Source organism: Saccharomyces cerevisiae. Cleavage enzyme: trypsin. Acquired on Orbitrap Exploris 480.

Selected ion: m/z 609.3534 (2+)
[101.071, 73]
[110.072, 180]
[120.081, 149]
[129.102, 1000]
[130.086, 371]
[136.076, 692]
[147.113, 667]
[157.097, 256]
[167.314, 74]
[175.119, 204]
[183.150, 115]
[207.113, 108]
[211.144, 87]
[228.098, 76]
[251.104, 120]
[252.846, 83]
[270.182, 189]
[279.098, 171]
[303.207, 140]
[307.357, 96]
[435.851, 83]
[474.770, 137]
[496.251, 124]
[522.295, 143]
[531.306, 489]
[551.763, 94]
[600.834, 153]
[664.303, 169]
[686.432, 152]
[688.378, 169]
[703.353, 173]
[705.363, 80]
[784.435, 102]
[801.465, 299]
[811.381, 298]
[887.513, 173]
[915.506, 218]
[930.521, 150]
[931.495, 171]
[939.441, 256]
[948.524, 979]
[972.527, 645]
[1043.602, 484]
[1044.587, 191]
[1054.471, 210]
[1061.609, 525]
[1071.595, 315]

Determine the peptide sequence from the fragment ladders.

The 2+ precursor at m/z 609.3534 corresponds to a neutral mass of 1216.692 Da.

y series, read from the C-terminus, starting from water plus a proton (19.018):
y1 147.113: +128.095 = K
y ion 303.207: +156.094 = a gap that could be R, or G + V
y ion 686.432: +383.225 = an unread stretch
y ion 948.524: +262.092 = a gap that could be D + F, or M + M
y ion 1061.609: +113.085 = L/I
Spacing between the final y ion and MH+: 156.09 = a gap that could be R, or G + V

Stepping through the b ions from the N-terminus, beginning from a proton (1.007):
b ion 157.097: +156.090 = a gap that could be R, or G + V
b ion 270.182: +113.085 = L/I
b ion 688.378: +418.196 = an unread stretch
b ion 801.465: +113.087 = L/I
b ion 915.506: +114.041 = N
b ion 972.527: +57.021 = G
b ion 1071.595: +99.068 = V
Step from the final b ion to the whole peptide (MH+ - H2O): 128.09 = K

b 688.378 plus y 686.432 differs from the neutral mass plus two protons by 156.10 = R

Together the steps give [gap 156.090]L[gap 262.092]RLNGVK, with each open stretch written as its mass. Read L as L or I.

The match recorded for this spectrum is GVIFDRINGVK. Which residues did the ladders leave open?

156.090 = GV (calculated 156.090)
262.092 = FD (calculated 262.095)
The peptide's calculated mass is 1216.693 Da.

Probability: 0.99
Fragment matches: 120.081 [F immonium], 129.102 [a2], 130.086 [y1-NH3], 147.113 [y1], 157.097 [b2], 270.182 [b3], 303.207 [y3], 474.770 [y8(2+)], 531.306 [y9(2+)], 600.834 [parent-NH3(2+)], 686.432 [y6], 688.378 [b6], 784.435 [b7-NH3], 801.465 [b7], 887.513 [a8], 915.506 [b8], 930.521 [y8-H2O], 931.495 [y8-NH3], 948.524 [y8], 972.527 [b9], 1043.602 [y9-H2O], 1044.587 [y9-NH3], 1061.609 [y9], 1071.595 [b10]